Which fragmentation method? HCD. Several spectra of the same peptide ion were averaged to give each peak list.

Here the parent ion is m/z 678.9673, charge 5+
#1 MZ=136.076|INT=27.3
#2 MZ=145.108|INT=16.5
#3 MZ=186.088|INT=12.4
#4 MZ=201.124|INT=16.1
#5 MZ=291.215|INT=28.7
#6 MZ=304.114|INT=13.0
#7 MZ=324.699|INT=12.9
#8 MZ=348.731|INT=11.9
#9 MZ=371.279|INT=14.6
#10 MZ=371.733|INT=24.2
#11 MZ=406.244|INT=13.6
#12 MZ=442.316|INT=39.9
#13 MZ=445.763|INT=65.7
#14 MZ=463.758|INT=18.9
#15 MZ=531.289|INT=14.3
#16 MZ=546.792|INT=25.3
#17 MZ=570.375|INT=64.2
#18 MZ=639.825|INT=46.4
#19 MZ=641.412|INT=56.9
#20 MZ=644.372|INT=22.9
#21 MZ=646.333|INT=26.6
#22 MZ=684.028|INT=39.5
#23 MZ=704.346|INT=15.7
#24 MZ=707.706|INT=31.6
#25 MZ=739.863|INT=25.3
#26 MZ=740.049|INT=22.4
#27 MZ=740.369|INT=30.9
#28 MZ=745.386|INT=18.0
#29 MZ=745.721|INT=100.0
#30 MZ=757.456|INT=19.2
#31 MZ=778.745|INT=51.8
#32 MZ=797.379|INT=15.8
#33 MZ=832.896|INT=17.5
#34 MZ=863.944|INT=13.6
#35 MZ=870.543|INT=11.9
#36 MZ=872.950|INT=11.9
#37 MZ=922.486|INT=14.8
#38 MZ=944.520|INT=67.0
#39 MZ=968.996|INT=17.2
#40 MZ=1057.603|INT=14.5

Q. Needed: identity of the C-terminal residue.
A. The residue is lysine (K).

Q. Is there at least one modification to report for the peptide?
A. Yes, the peptide carries an iTRAQ 4-plex tag on the N-terminus, an iTRAQ 4-plex tag on K14 and an iTRAQ 4-plex tag on K28.

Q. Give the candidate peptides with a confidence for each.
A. [iTRAQ4plex]-ILAQATSDLVNAIK[iTRAQ4plex]ADAEGESDLENSRK[iTRAQ4plex]
Confidence: 99%

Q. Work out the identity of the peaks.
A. 745.721: y18+++; 944.520: b8+; 445.763: y6++; 570.375: b4+; 641.412: b5+; 778.745: y19+++; 639.825: y10++; 442.316: b3+; 684.028: y16+++; 707.706: y17+++; 740.369: y12++ isotope; 291.215: y1+; 646.333: y15+++; 546.792: y8++; 739.863: y12++; 832.896: y14++; 968.996: y15++; 145.108: cleaved tag; 797.379: y13++; 704.346: y11++; 371.279: b2+; 1057.603: b9+; 304.114: internal TSD; 324.699: y4++; 186.088: internal NA